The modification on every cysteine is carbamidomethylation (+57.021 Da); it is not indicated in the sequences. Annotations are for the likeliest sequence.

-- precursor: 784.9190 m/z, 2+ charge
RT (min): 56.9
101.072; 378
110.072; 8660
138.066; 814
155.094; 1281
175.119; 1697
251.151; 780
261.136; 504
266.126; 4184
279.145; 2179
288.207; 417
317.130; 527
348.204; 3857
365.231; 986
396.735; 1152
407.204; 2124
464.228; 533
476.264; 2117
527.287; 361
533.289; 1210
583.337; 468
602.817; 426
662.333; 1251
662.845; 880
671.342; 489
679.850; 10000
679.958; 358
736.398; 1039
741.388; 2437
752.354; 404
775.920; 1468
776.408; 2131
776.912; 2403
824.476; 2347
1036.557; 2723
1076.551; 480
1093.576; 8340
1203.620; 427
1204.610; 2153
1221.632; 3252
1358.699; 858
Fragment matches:
  175.119 y_1
  288.207 y_2
  583.337 y_5
  824.476 y_8
  1036.557 y_10
  1093.576 y_11
  1221.632 y_12
  1358.699 y_13
  679.850 y_13 2+
  736.398 y_14 2+
  348.204 b_3
  476.264 b_4
  533.289 b_5
  1076.551 y_11-NH3
  1203.620 y_12-H2O
  1204.610 y_12-NH3
  602.817 y_12-NH3 2+
  671.342 y_13-NH3 2+
  775.920 precursor-H2O 2+
  776.408 precursor-NH3 2+
  251.151 int IH
  266.126 int HQ
  101.072 Imm-Q
  110.072 Imm-H
  776.912 precursor-NH3 2+ 13C
Rank 1: PIHQGPDAAVTGHIR (confidence 99%)
Modifications: none
Theoretical neutral mass: 1567.8219 Da
Precursor mass error: +1.0 ppm
Explained intensity: 80%
Protein match: Coatomer subunit beta (COPB1, P53618)
Protein's organism: Homo sapiens
Stretches of unproven order: P6-D7, A8-V10, T11-H13

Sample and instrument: Taxon: Homo sapiens. Digestion of the proteins employed trypsin. Tandem mass spectra were obtained by HCD.